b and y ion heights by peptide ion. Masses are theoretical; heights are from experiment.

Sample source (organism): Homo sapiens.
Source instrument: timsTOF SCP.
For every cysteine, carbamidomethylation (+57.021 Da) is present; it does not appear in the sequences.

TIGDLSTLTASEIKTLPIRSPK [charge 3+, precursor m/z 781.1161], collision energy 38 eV
215.139	42	b2
387.187	67	b4
684.914	66	y12^2+
697.436	64	y6
720.433	41	y13^2+
770.956	93	y14^2+
810.520	55	y7
827.499	87	y15^2+
878.022	65	y16^2+
911.567	80	y8
921.538	100	y17^2+
1039.662	13	y9
1064.105	41	y20^2+

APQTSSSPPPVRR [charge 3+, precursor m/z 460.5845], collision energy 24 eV
312.701	67	y5^2+
361.227	100	y6^2+
398.203	37	b4
404.743	44	y7^2+
448.259	76	y8^2+
491.775	7	y9^2+
527.341	14	y4
542.299	86	y10^2+
606.328	53	y11^2+
624.394	7	y5
721.447	27	y6

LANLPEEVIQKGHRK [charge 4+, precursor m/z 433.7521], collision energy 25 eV
299.171	63	b3
303.214	20	y2
377.228	100	y6^2+
412.255	83	b4
433.770	35	y7^2+
497.294	41	y4
612.346	57	y10^2+
625.389	51	y5
660.873	76	y11^2+
753.448	54	y6
767.393	36	b7
965.600	40	y8

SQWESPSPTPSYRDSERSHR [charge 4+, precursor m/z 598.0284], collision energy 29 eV
216.098	77	b2
386.196	85	y6^2+
531.220	97	b4
771.386	66	y6
794.385	100	y13^2+
837.901	92	y14^2+
886.413	84	y7
886.427	16	y15^2+

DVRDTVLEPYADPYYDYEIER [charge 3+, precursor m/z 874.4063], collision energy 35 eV
304.162	15	y2
343.677	21	b6^2+
355.179	17	y5^2+
371.204	23	b3
400.219	16	b7^2+
417.246	29	y3
464.740	25	b8^2+
486.231	18	b4
494.225	12	y7^2+
513.267	29	b9^2+
546.288	14	y4
575.756	18	y8^2+
587.278	10	b5
594.798	32	b10^2+
624.283	100	y9^2+
630.317	26	b11^2+
681.796	28	y10^2+
686.347	42	b6
687.830	34	b12^2+
709.352	20	y5
717.315	15	y11^2+
736.357	15	b13^2+
799.431	44	b7
817.888	12	b14^2+
824.378	52	y6
847.373	42	y13^2+
899.420	20	b15^2+
911.894	12	y14^2+
928.473	45	b8
956.934	11	b16^2+
968.436	23	y15^2+
987.442	25	y7
1038.465	14	b17^2+
1150.505	19	y8
1188.589	8	b10
1247.558	19	y9
1259.627	5	b11
1362.585	10	y10
1374.654	19	b12

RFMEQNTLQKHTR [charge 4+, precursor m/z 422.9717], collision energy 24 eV
276.167	88	y2
304.177	88	b2
391.735	38	y6^2+
413.226	100	y3
435.217	33	b3
499.281	65	y8^2+
541.320	55	y4
563.310	32	y9^2+
564.260	26	b4
669.379	12	y5
692.318	38	b5
782.463	7	y6
806.361	38	b6
883.511	15	y7

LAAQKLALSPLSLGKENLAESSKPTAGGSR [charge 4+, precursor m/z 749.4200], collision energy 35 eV
256.166	31	b3
313.205	100	b6^2+
319.172	58	y3
323.169	65	y7^2+
376.194	39	y4
384.224	64	b4
387.217	63	y8^2+
447.231	22	y5
474.249	33	y10^2+
497.308	47	b10^2+
512.319	55	b5
548.279	24	y6
553.850	28	b11^2+
574.289	61	y12^2+
625.403	66	b6
630.831	15	y13^2+
645.331	91	y7
682.419	15	b14^2+
687.852	58	y14^2+
696.440	42	b7
752.374	51	y15^2+
773.426	35	y8
809.524	38	b8
810.988	66	b16^2+
844.932	27	y17^2+
860.458	15	y9
868.009	67	b17^2+
896.556	14	b9
901.474	30	y18^2+
944.990	35	y19^2+
947.490	40	y10
1050.058	23	y21^2+
1076.533	43	y11

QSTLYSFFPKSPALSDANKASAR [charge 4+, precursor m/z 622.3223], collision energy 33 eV
266.664	47	y5^2+
317.146	29	b3
323.685	63	y6^2+
333.188	32	y3
359.204	89	y7^2+
404.225	44	y4
416.717	58	y8^2+
532.320	36	y5
552.294	45	y11^2+
600.820	78	y12^2+
644.336	65	y13^2+
646.363	35	y6
708.384	55	y14^2+
717.400	100	y7
756.910	48	y15^2+
784.411	52	b14^2+
830.444	22	y16^2+
832.427	51	y8
919.459	41	y9
947.495	56	y18^2+

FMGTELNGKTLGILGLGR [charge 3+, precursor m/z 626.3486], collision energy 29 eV
232.140	41	y2
279.116	57	b2
336.138	43	b3
402.246	45	y4
437.185	45	b4
514.335	51	y10^2+
515.330	100	y5
542.846	59	y11^2+
566.228	7	b5
599.867	26	y12^2+
628.414	32	y6
656.409	18	y13^2+
679.312	35	b6
685.436	61	y7
720.930	100	y14^2+
738.400	55	b14^2+
798.520	28	y8
799.965	52	y16^2+
865.485	63	y17^2+
899.567	67	y9
1084.684	35	y11
1198.727	42	y12

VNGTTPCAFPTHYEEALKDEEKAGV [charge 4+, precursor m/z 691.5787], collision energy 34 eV
214.119	10	b2
372.188	24	b4
374.180	26	y7^2+
374.240	32	y4
438.227	58	y8^2+
473.235	62	b5
494.769	100	y9^2+
503.282	41	y5
594.809	91	y11^2+
659.330	67	y12^2+
730.319	63	b7
740.862	64	y13^2+
747.352	60	y7
859.915	52	y15^2+
875.447	59	y8
888.388	63	b16^2+
908.442	92	y16^2+
981.976	61	y17^2+
988.531	64	y9
1059.568	29	y10
1146.036	36	y20^2+
1146.525	23	b11
1480.717	21	y13

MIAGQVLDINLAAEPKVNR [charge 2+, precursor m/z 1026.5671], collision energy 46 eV
245.132	68	b2
388.230	100	y3
501.249	82	b5
600.317	54	b6
613.378	29	y5
713.401	85	b7
742.421	68	y6
813.458	62	y7
828.428	79	b8
884.495	54	y8
1111.622	75	y10
1339.733	66	y12

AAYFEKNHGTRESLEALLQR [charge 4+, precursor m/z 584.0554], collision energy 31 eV
303.178	50	y2
306.145	29	b3
416.262	33	y3
465.274	35	y8^2+
529.346	94	y4
582.256	5	b5
600.383	53	y5
638.315	33	b11^2+
658.370	21	y11^2+
686.881	47	y12^2+
702.836	40	b12^2+
729.425	36	y6
755.410	100	y13^2+
812.432	45	y14^2+
824.394	32	b7
842.509	26	y7
867.416	42	b15^2+
876.479	18	y15^2+
902.934	28	b16^2+
929.541	25	y8
941.000	10	y16^2+
1014.535	22	y17^2+

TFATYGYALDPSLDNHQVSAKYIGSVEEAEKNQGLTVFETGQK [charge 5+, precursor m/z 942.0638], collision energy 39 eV
249.123	70	b2
320.160	76	b3
421.208	90	b4
455.237	54	y8^2+
709.352	46	y6
804.356	83	b7
808.420	100	y7
1076.503	29	b20^2+